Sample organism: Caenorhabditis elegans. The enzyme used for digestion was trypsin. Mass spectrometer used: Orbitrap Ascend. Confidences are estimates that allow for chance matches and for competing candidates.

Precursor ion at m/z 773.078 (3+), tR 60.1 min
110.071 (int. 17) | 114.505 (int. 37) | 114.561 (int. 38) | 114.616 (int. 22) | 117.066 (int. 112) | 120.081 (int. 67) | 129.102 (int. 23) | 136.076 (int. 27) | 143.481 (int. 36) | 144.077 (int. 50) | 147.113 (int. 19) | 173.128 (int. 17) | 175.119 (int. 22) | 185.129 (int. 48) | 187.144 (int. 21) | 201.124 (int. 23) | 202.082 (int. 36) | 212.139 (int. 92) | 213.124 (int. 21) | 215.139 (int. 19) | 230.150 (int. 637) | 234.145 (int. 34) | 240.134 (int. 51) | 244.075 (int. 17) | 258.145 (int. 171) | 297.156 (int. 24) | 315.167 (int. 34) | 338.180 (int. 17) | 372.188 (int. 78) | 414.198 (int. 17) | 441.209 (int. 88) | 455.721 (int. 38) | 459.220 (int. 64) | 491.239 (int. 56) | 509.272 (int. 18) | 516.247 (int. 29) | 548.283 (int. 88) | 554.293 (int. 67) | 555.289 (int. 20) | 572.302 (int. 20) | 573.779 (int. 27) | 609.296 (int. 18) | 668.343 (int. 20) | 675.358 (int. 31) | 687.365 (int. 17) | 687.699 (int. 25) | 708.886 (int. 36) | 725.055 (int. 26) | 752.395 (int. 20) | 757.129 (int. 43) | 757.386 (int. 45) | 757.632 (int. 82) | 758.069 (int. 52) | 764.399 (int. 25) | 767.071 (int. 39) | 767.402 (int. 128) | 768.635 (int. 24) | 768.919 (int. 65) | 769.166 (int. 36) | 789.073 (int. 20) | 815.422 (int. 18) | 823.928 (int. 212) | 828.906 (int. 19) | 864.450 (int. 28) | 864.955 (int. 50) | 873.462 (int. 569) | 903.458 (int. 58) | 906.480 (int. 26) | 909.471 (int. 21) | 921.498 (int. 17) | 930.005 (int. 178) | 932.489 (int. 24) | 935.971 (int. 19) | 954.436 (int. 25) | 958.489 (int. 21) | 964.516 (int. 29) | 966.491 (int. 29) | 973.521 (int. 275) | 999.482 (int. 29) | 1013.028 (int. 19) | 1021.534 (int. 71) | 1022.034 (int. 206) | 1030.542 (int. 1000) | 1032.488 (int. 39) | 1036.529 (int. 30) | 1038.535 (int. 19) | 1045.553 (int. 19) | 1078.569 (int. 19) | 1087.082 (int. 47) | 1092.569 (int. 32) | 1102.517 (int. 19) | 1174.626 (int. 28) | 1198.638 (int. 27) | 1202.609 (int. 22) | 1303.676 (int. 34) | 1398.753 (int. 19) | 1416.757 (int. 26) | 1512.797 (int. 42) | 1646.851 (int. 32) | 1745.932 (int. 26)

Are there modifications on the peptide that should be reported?
Yes, the peptide carries carbamidomethylation on the N-terminus.

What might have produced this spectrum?
(+57.02)-SLNSIVTELENKRIDWQSK
Confidence in the match: 85%

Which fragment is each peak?
a1 117.066, y1-18 129.102, y1 147.113, int(SI-28) 173.128, int(SI) 201.124, int(NS) 202.082, a2 230.150, y2 234.145, b2-18 240.134, b2 258.145, int(LNS-18) 297.156, int(LNS) 315.167, b3 372.188, b4-18 441.209, b4 459.220, y4 548.283, b5-18 554.293, b5 572.302, y17^3 687.365, y17^3 isotope 687.699, y11^2 708.886, y18^3 725.055, y12-18^2 764.399, precursor-18^3 767.071, precursor-17^3 767.402, y13-17^2 815.422, y13^2 823.928, y14-18^2 864.450, y14-17^2 864.955, y14^2 873.462, y15-17^2 921.498, y15^2 930.005, y7 932.489, y16-18^2 964.516, y16^2 973.521, y17-18^2 1021.534, y17-17^2 1022.034, y17^2 1030.542, y18-17^2 1078.569, y18^2 1087.082, y9 1174.626, y10 1303.676, y11-18 1398.753, y11 1416.757, y13 1646.851, y14 1745.932